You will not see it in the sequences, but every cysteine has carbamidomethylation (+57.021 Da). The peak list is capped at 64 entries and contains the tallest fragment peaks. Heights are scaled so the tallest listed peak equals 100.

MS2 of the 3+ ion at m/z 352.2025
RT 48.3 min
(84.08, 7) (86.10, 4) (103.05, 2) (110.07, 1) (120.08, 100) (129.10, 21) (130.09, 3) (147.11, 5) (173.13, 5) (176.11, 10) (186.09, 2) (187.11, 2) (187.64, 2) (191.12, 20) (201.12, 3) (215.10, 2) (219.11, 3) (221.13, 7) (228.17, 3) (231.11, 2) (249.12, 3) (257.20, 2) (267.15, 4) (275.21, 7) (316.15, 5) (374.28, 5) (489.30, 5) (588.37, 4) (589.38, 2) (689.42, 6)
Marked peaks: 147.11 -> y1 +K, 275.21 -> y2 +K, 374.28 -> y3 +V, 187.64 -> y3^2, 489.30 -> y4 +D, 588.37 -> y5 +V, 689.42 -> y6 +T, 219.11 -> b2 +AF, 129.10 -> y1-18, 130.09 -> y1-17, 257.20 -> y2-18, 191.12 -> a2, 173.13 -> internal-TV-28, 187.11 -> internal-VD-28, 201.12 -> internal-TV, 215.10 -> internal-VD, 221.13 -> internal-FT-28, 228.17 -> internal-VK, 231.11 -> internal-FT-18, 249.12 -> internal-FT, 316.15 -> internal-TVD, 84.08 -> imm(K-17), 120.08 -> imm(F)
Proposed peptide: AFFTVDVKK
Certainty: very strong
Not ruled out: n/a
Modified residues: none
Calculated monoisotopic mass: 1053.5859 Da
Error: -0.2 ppm
Bond coverage: 7 of 8
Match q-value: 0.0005
Precursor neutral mass: 1053.586 Da
Residues whose order the peaks leave open: A1-F2

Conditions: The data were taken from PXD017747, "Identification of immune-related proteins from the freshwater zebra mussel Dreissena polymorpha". The sample was prepared from Dreissena polymorpha. Enzymatic digestion was performed using trypsin. Spectrometer: Q Exactive HF.